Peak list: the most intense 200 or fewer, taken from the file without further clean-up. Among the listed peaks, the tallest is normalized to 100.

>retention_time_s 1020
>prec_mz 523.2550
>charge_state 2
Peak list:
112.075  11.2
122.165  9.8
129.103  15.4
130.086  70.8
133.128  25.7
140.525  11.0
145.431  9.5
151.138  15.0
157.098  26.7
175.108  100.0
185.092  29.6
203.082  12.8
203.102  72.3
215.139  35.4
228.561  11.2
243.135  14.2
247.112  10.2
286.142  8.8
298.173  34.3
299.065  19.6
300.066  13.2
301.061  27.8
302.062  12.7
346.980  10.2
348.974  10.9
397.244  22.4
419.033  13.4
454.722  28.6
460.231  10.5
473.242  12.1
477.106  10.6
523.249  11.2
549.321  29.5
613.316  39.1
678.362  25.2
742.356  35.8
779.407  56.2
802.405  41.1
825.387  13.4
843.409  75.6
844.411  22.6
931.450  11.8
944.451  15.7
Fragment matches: 151.138 y1 +K(+4) | 298.173 y2 +M(ox) | 397.244 y3 +V | 613.316 y5 +SE | 742.356 y6 +E | 843.409 y7 +T | 944.451 y8 +T | 203.102 b2 +TT | 133.128 y1-H2O | 549.321 y5-CH4SO | 678.362 y6-CH4SO | 779.407 y7-CH4SO | 825.387 y7-H2O | 185.092 b2-H2O | 286.142 b3-H2O | 175.108 a2 | 247.112 internal VM(ox) | 844.411 y7 isotope
Best candidate: TTTESEVM(ox)K(+4) (99%)
Mods: oxidation on M8 and a SILAC label on K9 | Monoisotopic mass: 1044.4947 Da | Precursor error: +0.7 ppm | Share of listed intensity explained: 58% | Cleavages seen: 7 of 8 | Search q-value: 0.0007 | Neutral mass: 1044.495 Da

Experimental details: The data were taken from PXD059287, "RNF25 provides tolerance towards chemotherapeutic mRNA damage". The sample was sourced from Homo sapiens. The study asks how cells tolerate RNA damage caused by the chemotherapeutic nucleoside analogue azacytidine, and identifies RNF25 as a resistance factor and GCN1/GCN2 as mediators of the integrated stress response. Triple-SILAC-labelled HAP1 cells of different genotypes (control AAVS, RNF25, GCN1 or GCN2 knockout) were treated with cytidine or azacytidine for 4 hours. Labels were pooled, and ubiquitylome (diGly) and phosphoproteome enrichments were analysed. Recorded for this sample: strain: HAP1; material: cells; dose: 5 µM; time: 4 hours; extract: diGly (ubiquitin remnant) peptide enrichment. For digestion, trypsin was used. The instrument was Q Exactive Plus, and the fragmentation method was HCD.